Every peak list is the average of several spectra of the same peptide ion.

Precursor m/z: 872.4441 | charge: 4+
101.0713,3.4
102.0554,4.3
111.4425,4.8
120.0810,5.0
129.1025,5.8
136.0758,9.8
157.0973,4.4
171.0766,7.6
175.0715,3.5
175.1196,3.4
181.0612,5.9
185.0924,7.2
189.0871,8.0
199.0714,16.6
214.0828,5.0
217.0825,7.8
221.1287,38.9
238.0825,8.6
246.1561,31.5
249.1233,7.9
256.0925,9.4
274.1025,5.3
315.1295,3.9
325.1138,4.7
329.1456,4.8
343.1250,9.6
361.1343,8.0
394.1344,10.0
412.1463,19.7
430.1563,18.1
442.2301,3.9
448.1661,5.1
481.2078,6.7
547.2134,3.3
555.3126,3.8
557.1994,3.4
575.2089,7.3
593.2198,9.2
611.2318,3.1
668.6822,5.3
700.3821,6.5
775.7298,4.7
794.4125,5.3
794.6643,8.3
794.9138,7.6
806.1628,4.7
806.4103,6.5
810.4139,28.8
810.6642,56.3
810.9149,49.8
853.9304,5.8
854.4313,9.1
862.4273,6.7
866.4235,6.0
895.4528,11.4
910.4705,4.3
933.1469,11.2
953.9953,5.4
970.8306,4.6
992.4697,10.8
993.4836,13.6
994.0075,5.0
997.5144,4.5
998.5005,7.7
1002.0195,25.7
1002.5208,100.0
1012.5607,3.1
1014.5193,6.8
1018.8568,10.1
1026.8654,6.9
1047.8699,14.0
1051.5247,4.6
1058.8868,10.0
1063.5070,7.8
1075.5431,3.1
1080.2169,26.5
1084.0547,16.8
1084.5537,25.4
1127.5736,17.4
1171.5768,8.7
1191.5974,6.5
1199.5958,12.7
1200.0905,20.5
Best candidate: TFPSGSLIVNM(ox)PQRWNQDVQELRAATLGDAR
Confidence: very likely
Also possible: none found
Chemical formula: C150H240N46O48S
Calculated mass: 3485.7474 Da
Bonds covered: 10 of 30
Residues the ladder does not order: T1-F2, G5-S6, N10-D18, V19-D29
Annotation:
101.0713,imm(Q)
102.0554,imm(E)
120.0810,imm(F)
175.1196,y1
221.1287,a2
246.1561,y2
249.1233,b2
700.3821,y13 2+
810.4139,y29 4+
810.6642,y29 4+ M+1
810.9149,y29 4+ M+2
862.4273,y22 3+
895.4528,y23 3+
933.1469,y24 3+
970.8306,y25 3+
1018.8568,y27 3+
1047.8699,y28 3+
1080.2169,y29 3+

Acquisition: Organism: Escherichia coli. How were the ions fragmented? By HCD.